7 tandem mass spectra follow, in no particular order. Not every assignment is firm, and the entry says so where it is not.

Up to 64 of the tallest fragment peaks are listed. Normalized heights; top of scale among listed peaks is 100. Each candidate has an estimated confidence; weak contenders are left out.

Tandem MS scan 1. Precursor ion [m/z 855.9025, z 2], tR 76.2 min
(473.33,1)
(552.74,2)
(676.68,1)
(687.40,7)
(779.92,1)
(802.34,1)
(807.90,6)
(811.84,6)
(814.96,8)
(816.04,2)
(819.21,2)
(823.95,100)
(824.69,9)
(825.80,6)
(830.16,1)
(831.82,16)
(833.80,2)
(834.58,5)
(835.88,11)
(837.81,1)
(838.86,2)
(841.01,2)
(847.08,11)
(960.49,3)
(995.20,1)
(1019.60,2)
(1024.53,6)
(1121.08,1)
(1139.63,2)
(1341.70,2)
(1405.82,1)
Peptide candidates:
1. (tmt)-NEVDM(ox)SNIQEMR (75%)
2. (tmt)-NEVDMSNIQEM(ox)R (10%)
The fragments leave the site open.
Precursor neutral mass: 1709.790 Da
Peak identities under the best match: 847.08 [prec-H2O²⁺] | 687.40 [b4] | 1024.53 [y8] | 834.58 [b5]

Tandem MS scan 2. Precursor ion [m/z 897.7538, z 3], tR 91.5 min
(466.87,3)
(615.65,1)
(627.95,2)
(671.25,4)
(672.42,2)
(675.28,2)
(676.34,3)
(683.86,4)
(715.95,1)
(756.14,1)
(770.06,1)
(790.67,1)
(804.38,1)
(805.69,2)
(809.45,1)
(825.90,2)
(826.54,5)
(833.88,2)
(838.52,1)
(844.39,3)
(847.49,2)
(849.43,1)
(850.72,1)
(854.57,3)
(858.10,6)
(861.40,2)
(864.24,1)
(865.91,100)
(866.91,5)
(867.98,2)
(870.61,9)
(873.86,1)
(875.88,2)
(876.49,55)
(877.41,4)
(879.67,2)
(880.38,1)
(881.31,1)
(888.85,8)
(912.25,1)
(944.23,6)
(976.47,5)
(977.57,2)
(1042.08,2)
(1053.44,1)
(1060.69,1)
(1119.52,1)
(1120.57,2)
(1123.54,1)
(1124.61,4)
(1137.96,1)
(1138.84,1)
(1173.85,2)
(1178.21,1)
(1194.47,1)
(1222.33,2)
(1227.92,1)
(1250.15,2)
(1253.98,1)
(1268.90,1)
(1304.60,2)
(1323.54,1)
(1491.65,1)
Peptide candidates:
1. (tmt)-DNK(tmt)DTFGEM(ox)SDGDMQEQLR picked at isotope +1 (60%)
Precursor neutral mass: 2690.240 Da (M+1 peak)
Peak identities: 944.23 [b13²⁺] | 858.10 [b11²⁺] | 976.47 [y8] | 977.57 [y8+i]

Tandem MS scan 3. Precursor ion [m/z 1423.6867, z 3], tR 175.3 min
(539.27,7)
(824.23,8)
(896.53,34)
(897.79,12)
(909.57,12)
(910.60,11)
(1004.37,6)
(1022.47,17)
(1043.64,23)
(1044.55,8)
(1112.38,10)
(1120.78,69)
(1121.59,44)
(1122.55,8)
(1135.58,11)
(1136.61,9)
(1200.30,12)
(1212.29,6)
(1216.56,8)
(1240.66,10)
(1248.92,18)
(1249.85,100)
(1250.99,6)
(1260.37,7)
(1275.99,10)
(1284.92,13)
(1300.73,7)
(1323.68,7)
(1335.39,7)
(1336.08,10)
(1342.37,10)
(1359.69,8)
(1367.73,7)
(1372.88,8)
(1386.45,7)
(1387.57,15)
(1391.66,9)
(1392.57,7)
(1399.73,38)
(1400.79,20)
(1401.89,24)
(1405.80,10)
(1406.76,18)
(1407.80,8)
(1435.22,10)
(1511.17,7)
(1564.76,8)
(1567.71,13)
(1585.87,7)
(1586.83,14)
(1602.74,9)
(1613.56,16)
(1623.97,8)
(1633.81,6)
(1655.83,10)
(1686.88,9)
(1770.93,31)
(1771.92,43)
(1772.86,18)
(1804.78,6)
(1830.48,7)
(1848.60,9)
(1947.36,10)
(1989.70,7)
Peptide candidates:
1. (tmt)-HQDEAVILSYVN(deam)GDPC(cam)PPETDDGEPC(cam)VFPFIYK(tmt) picked at isotope +1 (85%)
Molecular formula: C186[13C]8H285N41[15N]2O61S2
Bonds covered: 13 of 32
Precursor neutral mass: 4268.038 Da (M+1 peak)
Peak identities: 1120.78 [y17²⁺] | 1771.92 [b14] | 1399.73 [y9] | 896.53 [y5] | 1043.64 [y6] | 1400.79 [y9+i] | 1772.86 [b14+i] | 1248.92 [y19²⁺] | 1022.47 [b7] | 1613.56 [b27²⁺] | 1284.92 [b21²⁺] | 909.57 [b6] | 1135.58 [b8] | 1342.37 [b22²⁺] | 1435.22 [b24²⁺] | 1947.36 [b32²⁺] | 1686.88 [b28²⁺] | 1136.61 [b8+i] | 1623.97 [y26²⁺] | 1044.55 [y6+i] | 1367.73 [b10-H2O] | 1585.87 [y11] | 1335.39 [y21²⁺] | 539.27 [y2]

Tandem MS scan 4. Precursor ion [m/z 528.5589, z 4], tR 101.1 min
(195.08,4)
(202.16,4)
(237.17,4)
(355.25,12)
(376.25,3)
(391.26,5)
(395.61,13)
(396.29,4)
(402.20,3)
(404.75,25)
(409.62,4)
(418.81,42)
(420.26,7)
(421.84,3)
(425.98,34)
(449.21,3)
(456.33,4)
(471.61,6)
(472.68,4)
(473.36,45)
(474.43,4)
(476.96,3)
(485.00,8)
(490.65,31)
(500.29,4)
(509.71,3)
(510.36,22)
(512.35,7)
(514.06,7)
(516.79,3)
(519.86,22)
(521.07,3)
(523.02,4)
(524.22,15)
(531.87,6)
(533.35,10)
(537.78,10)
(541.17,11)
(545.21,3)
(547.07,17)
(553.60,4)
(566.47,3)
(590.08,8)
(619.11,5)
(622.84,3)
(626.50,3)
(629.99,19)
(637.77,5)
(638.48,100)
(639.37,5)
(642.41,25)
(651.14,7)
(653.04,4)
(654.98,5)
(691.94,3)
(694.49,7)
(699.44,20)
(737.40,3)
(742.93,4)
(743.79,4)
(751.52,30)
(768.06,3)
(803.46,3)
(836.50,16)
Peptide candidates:
1. (tmt)-LLAN(deam)GHPILNNNHPK(tmt) (95%)
Molecular formula: C89[13C]8H157N25[15N]2O25
Bonds covered: 7 of 14
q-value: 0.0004
Precursor neutral mass: 2110.206 Da
Peak identities: 638.48 [y9²⁺] | 473.36 [y2] | 418.81 [b6²⁺] | 425.98 [y9³⁺] | 490.65 [y11³⁺] | 751.52 [b12²⁺] | 642.41 [b4] | 699.44 [b5] | 547.07 [b13³⁺ or y13-NH3³⁺] | 836.50 [b6] | 533.35 [y7²⁺] | 474.43 [y2+i] | 376.25 [y1]

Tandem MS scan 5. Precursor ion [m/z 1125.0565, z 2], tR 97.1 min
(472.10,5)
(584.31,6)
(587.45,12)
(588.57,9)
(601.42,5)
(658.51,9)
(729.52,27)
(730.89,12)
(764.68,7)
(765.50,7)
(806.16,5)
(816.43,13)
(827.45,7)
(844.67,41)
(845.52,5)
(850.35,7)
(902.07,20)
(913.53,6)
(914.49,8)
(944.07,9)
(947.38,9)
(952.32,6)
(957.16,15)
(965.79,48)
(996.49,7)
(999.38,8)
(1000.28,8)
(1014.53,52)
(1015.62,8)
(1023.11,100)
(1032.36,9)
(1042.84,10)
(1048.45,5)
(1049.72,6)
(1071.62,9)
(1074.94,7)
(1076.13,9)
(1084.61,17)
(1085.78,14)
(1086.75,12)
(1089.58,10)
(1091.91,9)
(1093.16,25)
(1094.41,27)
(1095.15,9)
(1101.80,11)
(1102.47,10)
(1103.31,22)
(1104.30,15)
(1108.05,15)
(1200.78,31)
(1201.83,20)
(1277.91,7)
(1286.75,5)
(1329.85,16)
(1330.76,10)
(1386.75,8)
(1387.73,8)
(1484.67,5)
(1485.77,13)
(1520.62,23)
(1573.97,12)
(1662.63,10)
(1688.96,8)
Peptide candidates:
1. (tmt)-K(tmt)AAPSTADEGWDN(deam)QNW (70%)
2. (tmt)-K(tmt)AAPSTADEGWDNQN(deam)W (10%)
3. (tmt)-K(tmt)AAPSTADEGWDNQNW picked at isotope +1 (10%)
The extra dalton could be deamidation or an isotope peak.
Precursor neutral mass: 2248.098 Da
Peak identities under the best match: 1023.11 [b15²⁺] | 1014.53 [b6] | 965.79 [b14²⁺] | 844.67 [b12²⁺] | 1200.78 [b8] | 729.52 [b3] | 1520.62 [y13] | 1201.83 [b8+i] | 902.07 [b13²⁺] | 1329.85 [b9] | 587.45 [b1] | 1330.76 [b9+i] | 1662.63 [y15] | 658.51 [b2] | 1032.36 [y8-NH3] | 1015.62 [b6+i] | 1387.73 [b10+i] | 1386.75 [b10] | 996.49 [b6-H2O] | 913.53 [b5]

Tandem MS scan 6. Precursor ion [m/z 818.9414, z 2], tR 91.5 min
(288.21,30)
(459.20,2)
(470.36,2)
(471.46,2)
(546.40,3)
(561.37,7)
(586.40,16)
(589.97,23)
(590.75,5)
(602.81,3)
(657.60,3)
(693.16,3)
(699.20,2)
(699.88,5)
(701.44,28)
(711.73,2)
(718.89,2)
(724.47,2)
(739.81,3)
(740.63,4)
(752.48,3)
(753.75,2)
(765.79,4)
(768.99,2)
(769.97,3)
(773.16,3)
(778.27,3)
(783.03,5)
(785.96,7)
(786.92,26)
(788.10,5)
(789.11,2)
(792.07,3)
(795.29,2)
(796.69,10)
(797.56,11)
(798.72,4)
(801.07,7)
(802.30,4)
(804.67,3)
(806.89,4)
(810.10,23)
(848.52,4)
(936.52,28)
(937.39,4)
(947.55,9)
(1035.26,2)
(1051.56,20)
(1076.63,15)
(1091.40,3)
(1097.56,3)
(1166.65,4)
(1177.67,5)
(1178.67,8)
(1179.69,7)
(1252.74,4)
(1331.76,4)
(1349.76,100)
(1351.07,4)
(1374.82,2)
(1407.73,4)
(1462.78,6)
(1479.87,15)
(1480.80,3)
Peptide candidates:
1. K(tmt)LDDFVETGDIR (98%)
Molecular formula: C69[13C]4H118N17[15N]O24
Bonds covered: 9 of 11
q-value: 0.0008
Precursor neutral mass: 1635.868 Da
Peak identities: 1349.76 [b10] | 288.21 [y2] | 701.44 [b4] | 936.52 [y8] | 810.10 [prec-H2O²⁺] | 1051.56 [y9] | 586.40 [b3] | 1076.63 [b7] | 947.55 [b6] | 561.37 [y5] | 1462.78 [b11] | 1177.67 [b8] | 1331.76 [b10-H2O] | 848.52 [b5] | 937.39 [y8+i] | 1166.65 [y10]

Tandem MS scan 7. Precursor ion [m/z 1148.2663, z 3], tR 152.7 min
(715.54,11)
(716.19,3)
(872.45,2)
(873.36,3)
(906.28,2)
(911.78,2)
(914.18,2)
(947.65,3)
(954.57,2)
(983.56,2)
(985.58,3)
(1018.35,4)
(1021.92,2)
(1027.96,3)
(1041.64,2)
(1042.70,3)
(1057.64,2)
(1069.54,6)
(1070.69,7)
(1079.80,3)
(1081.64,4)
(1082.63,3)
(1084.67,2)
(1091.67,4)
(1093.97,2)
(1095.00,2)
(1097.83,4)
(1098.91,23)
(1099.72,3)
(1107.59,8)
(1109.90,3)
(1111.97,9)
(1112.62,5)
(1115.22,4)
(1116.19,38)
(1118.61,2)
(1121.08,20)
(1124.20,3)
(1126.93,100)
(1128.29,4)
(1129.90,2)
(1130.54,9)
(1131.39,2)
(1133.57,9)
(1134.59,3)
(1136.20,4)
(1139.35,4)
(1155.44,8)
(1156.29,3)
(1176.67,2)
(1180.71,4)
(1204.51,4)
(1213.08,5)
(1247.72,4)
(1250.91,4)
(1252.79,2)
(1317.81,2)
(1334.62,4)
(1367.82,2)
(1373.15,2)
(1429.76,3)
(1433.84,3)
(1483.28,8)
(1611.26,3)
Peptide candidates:
1. (tmt)-TM(ox)PAEGADDIPGPVTWEPRPENSIFLK(tmt) picked at isotope +1 (70%)
Precursor neutral mass: 3441.777 Da (M+1 peak)
Peak identities: 1098.91 [y17²⁺] | 715.54 [y10²⁺] | 1133.57 [b9 or b19²⁺] | 1155.44 [y18²⁺] | 1018.35 [b8] | 1429.76 [y10] | 1079.80 [y7] | 1176.67 [y8]

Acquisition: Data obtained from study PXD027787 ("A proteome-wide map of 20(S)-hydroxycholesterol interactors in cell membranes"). Sample organism: Mus musculus. Sample conditions: strain: NIH3T3; material: cell lysate; extract: biotinylated 20(S)-hydroxycholesterol probe pulldown; method: TMT6plex labelling, real-time search. Protein digestion was performed with trypsin. Tandem mass spectra were obtained by CID. MS2 resolution: low (0.5 m/z tolerance).